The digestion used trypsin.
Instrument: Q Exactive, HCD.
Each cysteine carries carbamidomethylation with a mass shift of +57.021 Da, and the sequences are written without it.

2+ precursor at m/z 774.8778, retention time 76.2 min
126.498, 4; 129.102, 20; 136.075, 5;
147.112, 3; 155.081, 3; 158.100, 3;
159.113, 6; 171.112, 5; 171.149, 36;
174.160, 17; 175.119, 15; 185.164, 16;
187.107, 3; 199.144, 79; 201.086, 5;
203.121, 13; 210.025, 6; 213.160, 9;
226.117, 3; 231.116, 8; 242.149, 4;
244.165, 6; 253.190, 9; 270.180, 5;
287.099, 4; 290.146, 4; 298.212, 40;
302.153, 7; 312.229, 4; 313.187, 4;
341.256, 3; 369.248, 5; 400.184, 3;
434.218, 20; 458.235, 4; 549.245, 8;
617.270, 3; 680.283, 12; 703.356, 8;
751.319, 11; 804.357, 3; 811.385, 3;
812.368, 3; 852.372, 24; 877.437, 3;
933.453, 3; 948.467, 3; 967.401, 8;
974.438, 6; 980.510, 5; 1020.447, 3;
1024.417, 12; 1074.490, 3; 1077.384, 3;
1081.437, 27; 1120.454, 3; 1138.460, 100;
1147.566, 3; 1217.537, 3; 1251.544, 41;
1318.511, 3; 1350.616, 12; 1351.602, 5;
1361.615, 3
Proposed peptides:
1. VVVLGGGDTAMDCVR | confident
Modifications: only the fixed ones | Molecular formula: C63H109N19O22S2 | Share of listed intensity explained: 71% | Cleavages seen: 12 of 14 | Measured neutral mass: 1547.741 Da | Order not fixed by the main ion series: C13-V14
Fragment annotation: 1138.460 y11, 199.144 b2, 1251.544 y12, 298.212 b3, 171.149 a2, 1081.437 y10, 852.372 y7, 434.218 y3, 185.164 int(VL-28), 175.119 y1, 1024.417 y9, 1350.616 y13, 680.283 y5, 751.319 y6, 213.160 int(VL), 549.245 y4, 967.401 y8, 270.180 int(VLG), 171.112 int(LG), 369.248 int(VVLG), 312.229 int(VVL), 287.099 int(GGGD), 617.270 y12-18(2+), 1120.454 y11-18